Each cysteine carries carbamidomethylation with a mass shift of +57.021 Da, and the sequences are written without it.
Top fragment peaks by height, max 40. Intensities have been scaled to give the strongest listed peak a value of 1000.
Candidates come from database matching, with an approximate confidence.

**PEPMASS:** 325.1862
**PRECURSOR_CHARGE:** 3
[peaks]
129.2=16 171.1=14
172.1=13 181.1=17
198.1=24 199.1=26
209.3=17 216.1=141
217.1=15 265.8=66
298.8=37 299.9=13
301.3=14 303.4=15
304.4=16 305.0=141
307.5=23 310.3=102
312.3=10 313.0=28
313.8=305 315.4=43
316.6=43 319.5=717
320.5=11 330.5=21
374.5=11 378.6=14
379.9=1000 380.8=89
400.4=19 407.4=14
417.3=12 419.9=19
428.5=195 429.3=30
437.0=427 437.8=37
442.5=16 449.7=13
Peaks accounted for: y4 2+ 265.8 | y5 2+ 330.5 | y6 2+ 379.9 | y7 2+ 437.0 | b2 216.1 | b2-H2O 198.1 | b2-NH3 199.1 | p-H2O 3+ 319.5
Interpretation: TNVEINKR
Estimated confidence: 0.99
Lower-ranked matches: none
Molecular formula: C40H72N14O14 | Calculated monoisotopic mass: 972.5352 Da | Precursor mass error: +1.6 ppm | Matched intensity: 64% | Cleavages seen: 4 of 7 | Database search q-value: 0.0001 | Precursor neutral mass: 972.537 Da

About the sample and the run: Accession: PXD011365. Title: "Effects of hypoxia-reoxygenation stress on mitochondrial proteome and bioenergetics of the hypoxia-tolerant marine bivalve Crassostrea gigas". The sample under study is from Magallana gigas. Sample details: material: gill mitochondria; extract: phosphoprotein-enriched mitochondrial proteins. Digest: trypsin. MS2 resolution: low (0.5 m/z tolerance).